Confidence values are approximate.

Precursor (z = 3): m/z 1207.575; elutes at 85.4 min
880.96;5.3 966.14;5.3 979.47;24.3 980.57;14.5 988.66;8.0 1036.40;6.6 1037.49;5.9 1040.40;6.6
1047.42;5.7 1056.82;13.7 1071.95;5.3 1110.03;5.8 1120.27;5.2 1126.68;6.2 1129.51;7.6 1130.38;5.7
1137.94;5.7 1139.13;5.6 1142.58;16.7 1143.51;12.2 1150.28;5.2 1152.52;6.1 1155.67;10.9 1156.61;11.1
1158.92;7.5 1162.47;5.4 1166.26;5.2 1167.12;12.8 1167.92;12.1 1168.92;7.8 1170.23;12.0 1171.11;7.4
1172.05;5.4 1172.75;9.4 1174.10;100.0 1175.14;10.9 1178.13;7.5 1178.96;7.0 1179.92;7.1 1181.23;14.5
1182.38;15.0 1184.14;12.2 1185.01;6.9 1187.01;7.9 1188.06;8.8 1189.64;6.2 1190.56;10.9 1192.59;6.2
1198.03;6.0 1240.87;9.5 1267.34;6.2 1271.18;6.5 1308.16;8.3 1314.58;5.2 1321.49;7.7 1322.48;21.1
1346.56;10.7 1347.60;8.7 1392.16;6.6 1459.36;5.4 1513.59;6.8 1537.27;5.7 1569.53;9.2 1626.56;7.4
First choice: [Carbamidomethyl]-LYDVC[Carbamidomethyl]PHVSDSGLFFDDSYGFYPGQVLIGPAK - 35%; else anything else - 65%
Precursor neutral mass: 3619.703 Da
Peaks accounted for:
880.96;5.3[n/a] 966.14;5.3[n/a] 979.47;24.3[y10+] 980.57;14.5[y10+ isotope] 988.66;8.0[n/a] 1036.40;6.6[n/a] 1037.49;5.9[n/a] 1040.40;6.6[n/a]
1047.42;5.7[n/a] 1056.82;13.7[b18++] 1071.95;5.3[n/a] 1110.03;5.8[n/a] 1120.27;5.2[n/a] 1126.68;6.2[n/a] 1129.51;7.6[n/a] 1130.38;5.7[n/a]
1137.94;5.7[n/a] 1139.13;5.6[n/a] 1142.58;16.7[y11+] 1143.51;12.2[y11+ isotope] 1150.28;5.2[n/a] 1152.52;6.1[n/a] 1155.67;10.9[n/a] 1156.61;11.1[n/a]
1158.92;7.5[n/a] 1162.47;5.4[n/a] 1166.26;5.2[n/a] 1167.12;12.8[n/a] 1167.92;12.1[n/a] 1168.92;7.8[n/a] 1170.23;12.0[n/a] 1171.11;7.4[n/a]
1172.05;5.4[n/a] 1172.75;9.4[n/a] 1174.10;100.0[n/a] 1175.14;10.9[n/a] 1178.13;7.5[n/a] 1178.96;7.0[n/a] 1179.92;7.1[n/a] 1181.23;14.5[n/a]
1182.38;15.0[n/a] 1184.14;12.2[n/a] 1185.01;6.9[n/a] 1187.01;7.9[n/a] 1188.06;8.8[n/a] 1189.64;6.2[y22++] 1190.56;10.9[n/a] 1192.59;6.2[n/a]
1198.03;6.0[n/a] 1240.87;9.5[n/a] 1267.34;6.2[n/a] 1271.18;6.5[n/a] 1308.16;8.3[n/a] 1314.58;5.2[n/a] 1321.49;7.7[b22++] 1322.48;21.1[n/a]
1346.56;10.7[y13+] 1347.60;8.7[y13+ isotope] 1392.16;6.6[n/a] 1459.36;5.4[n/a] 1513.59;6.8[n/a] 1537.27;5.7[y28++] 1569.53;9.2[n/a] 1626.56;7.4[n/a]

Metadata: The sample was digested using trypsin. Fragmentation used: CID. Fragments were measured at unit resolution, so match them within 0.5 m/z.